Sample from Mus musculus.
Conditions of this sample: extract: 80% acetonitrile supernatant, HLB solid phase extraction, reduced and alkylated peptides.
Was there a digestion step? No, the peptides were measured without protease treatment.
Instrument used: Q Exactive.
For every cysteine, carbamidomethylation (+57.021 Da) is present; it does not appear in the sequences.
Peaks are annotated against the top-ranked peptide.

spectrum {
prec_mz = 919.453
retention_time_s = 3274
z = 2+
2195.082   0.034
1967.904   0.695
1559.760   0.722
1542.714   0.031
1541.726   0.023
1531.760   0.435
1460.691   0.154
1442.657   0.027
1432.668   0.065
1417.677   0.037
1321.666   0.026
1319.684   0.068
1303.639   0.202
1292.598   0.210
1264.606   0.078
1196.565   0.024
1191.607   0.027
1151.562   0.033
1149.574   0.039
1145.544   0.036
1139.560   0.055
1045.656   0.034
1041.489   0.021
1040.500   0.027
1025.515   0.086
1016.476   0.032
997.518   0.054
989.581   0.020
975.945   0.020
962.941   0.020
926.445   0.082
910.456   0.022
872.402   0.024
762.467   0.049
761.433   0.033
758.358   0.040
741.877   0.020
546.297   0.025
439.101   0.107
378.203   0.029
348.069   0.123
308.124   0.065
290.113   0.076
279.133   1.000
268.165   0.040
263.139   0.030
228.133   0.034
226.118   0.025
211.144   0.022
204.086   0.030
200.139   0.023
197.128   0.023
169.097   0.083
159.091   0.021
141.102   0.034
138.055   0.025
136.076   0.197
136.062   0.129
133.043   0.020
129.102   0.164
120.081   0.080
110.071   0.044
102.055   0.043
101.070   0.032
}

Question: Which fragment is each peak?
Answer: 279.133 is y2; 378.203 is y3; 546.297 is y5; 1303.639 is y11; 1417.677 is y12; 308.124 is b3; 1145.544 is b10; 1292.598 is b11; 1460.691 is b13; 1559.760 is b14; 290.113 is b3-18; 1264.606 is a11; 1531.760 is a14; 141.102 is internal-PA-28; 169.097 is internal-PA; 197.128 is internal-VP; 200.139 is internal-LN-28; 228.133 is internal-LN; 268.165 is internal-PAV; 758.358 is internal-PNNREF; 102.055 is immonium E; 120.081 is immonium F; 136.076 is immonium Y

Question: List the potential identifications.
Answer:
* GSYLNPNNREFPAVPY: 90%

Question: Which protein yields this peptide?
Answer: Pancreatic alpha-amylase 2a5 (Amy2a5, P00688), residues 131 to 146; it is shared, with other genes numbering 3.

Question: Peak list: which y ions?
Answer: y2, y3, y5, y11 and y12.

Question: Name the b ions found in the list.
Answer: b3, b10, b11, b13 and b14.